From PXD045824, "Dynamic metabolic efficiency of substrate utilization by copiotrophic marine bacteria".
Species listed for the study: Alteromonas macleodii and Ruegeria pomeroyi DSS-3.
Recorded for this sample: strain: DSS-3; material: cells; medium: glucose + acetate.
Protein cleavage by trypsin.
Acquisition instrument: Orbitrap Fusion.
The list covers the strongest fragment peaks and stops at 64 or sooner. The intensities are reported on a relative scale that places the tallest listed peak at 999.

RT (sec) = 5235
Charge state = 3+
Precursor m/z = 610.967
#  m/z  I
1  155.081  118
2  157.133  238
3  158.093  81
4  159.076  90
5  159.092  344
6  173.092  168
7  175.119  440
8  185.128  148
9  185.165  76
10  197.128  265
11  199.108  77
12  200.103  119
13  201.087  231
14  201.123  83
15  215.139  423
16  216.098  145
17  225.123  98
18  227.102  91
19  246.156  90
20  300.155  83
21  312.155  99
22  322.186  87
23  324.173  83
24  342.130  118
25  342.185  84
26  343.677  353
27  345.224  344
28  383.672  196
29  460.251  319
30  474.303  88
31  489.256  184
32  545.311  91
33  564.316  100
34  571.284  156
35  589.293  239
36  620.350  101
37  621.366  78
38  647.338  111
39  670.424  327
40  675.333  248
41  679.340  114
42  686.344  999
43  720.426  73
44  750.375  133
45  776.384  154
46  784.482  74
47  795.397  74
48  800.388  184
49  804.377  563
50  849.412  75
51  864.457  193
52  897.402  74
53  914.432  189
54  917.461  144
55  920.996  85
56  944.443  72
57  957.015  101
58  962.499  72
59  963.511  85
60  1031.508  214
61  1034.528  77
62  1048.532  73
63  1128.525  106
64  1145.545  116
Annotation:
mz,ion
175.119,y1 +R
246.156,y2 +A
345.224,y3 +V
460.251,y4 +D
589.293,y5 +E
686.344,y6 +P
343.677,y6++
800.388,y7 +N
914.432,y8 +N
342.185,b3 +GRQ
489.256,b4 +F
675.333,b5 +W
804.377,b6 +E
917.461,b7 +L
1031.508,b8 +N
1145.545,b9 +N
158.093,y1-NH3
571.284,y5-H2O
897.402,y8-NH3
324.173,b3-H2O
1128.525,b9-NH3
647.338,a5
776.384,a6
199.108,internal PE-CO
227.102,internal PE
342.130,internal PED
159.092,imm. W
Top hit: GRQFWELNNPEDVAR (99%)
Modifications: none
Formula: C80H119N25O25
Theoretical neutral mass: 1829.8809 Da
Matched intensity: 56%
Bond coverage: 12 of 14
Protein: 3-deoxy-D-manno-octulosonate cytidylyltransferase (kdsB, Q5LWI2)
Position in protein: 241-255
Organism: Ruegeria pomeroyi
Order not fixed by the main ion series: G1-Q3